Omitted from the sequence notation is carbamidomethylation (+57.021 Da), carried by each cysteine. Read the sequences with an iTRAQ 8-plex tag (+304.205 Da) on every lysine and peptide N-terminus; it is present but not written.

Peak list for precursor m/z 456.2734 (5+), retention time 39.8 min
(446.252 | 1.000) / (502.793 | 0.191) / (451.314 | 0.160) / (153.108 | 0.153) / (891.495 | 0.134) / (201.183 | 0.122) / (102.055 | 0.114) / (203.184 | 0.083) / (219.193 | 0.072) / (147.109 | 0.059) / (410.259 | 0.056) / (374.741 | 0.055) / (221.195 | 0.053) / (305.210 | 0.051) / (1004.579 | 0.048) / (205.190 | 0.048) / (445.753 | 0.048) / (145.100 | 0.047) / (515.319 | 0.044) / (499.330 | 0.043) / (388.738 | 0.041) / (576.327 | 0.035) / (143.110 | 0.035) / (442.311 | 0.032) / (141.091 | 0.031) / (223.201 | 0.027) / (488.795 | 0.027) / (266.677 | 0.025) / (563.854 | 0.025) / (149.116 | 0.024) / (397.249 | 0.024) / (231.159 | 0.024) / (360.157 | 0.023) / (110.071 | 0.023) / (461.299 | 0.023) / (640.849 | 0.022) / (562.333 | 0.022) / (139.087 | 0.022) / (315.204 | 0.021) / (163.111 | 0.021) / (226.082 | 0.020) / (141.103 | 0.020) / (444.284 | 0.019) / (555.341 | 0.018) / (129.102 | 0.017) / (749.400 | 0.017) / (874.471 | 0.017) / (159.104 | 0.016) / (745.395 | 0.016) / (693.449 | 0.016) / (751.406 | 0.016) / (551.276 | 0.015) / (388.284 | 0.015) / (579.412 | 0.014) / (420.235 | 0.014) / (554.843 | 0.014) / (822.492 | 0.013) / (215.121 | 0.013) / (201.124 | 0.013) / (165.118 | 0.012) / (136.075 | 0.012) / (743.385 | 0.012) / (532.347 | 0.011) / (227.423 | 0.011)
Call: RAPFDLFENKK
Certainty: almost certain
Modifications: only the fixed ones; Mass error: -4.5 ppm; Intensity explained: 60%; Bonds covered: 10 of 10; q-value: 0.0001; Precursor neutral mass: 2276.331 Da; Order taken from the database: none
Fragment assignments: 102.06 [Imm-E], 231.16 [b_1^2+], 266.68 [b_2^2+], 305.21 [cleaved tag], 315.20 [b_3^2+], 360.16 [int(PFD)], 388.74 [b_4^2+], 442.31 [y_2^2+], 446.25 [b_5^2+], 451.31 [y_1], 499.33 [y_3^2+], 502.79 [b_6^2+], 515.32 [b_2-NH3], 532.35 [b_2], 554.84 [y_4-H2O^2+], 555.34 [y_4-NH3^2+], 563.85 [y_4^2+], 576.33 [b_7^2+], 640.85 [b_8^2+], 874.47 [b_5-NH3], 891.50 [b_5], 1004.58 [b_6]

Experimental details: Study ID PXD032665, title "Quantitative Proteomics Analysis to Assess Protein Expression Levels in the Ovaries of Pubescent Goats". Sample from Capra hircus. Conditions of this sample: strain: Anhui white goat; material: ovary; itraq mix: prepubertal and pubertal ovaries. Protease: trypsin. Instrument for these spectra: Q Exactive HF.